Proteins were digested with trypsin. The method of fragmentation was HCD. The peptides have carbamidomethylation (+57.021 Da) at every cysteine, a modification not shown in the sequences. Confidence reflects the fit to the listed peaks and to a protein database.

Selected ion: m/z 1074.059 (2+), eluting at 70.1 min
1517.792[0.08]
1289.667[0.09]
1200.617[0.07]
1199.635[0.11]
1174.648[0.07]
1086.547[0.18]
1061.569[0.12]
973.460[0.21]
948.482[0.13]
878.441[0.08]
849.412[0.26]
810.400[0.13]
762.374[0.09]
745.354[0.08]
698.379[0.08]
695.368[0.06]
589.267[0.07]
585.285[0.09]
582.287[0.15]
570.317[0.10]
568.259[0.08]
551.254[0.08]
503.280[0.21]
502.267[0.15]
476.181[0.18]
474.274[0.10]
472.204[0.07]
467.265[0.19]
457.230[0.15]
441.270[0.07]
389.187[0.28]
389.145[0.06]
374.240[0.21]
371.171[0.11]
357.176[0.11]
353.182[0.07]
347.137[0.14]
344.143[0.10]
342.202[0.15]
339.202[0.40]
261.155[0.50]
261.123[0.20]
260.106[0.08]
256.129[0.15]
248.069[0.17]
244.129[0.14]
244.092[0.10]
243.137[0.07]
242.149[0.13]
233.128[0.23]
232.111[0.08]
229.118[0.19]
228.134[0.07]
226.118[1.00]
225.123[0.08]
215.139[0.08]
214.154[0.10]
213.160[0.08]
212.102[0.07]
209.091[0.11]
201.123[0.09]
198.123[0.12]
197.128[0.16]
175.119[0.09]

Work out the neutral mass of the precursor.
The value is 2146.103 Da, the product of (m/z − 1.00728) and 2.

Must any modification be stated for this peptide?
Modifications to report: none.

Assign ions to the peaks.
261.155 = y2 +NK; 374.240 = y3 +I; 503.280 = y4 +E; 762.374 = y6 +CV; 849.412 = y7 +S; 948.482 = y8 +V; 1061.569 = y9 +L; 1174.648 = y10 +I; 1289.667 = y11 +D; 1517.792 = y13 +DL; 261.123 = b2 +YP; 389.187 = b3 +Q; 502.267 = b4 +L; 745.354 = b6 +QD; 973.460 = b8 +LD; 1086.547 = b9 +I; 1199.635 = b10 +L; 244.129 = y2-NH3; 371.171 = b3-H2O; 233.128 = a2; 474.274 = a4; 339.202 = int. PQL; 342.202 = int. LDI; 344.143 = int. DLD; 347.137 = int. VSC; 357.176 = int. LQD; 441.270 = int. DILV; 457.230 = int. DLDI; 467.265 = int. PQLQ; 472.204 = int. QDLD; 476.181 = int. SCVE; 582.287 = int. PQLQD; 695.368 = int. PQLQDL

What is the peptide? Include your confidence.
YPQLQDLDILVSCVEINK, confident

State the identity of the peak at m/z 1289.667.
The peak at m/z 1289.667 belongs to y11, i.e. the last 11 residues (DILVSCVEINK), charge 1+.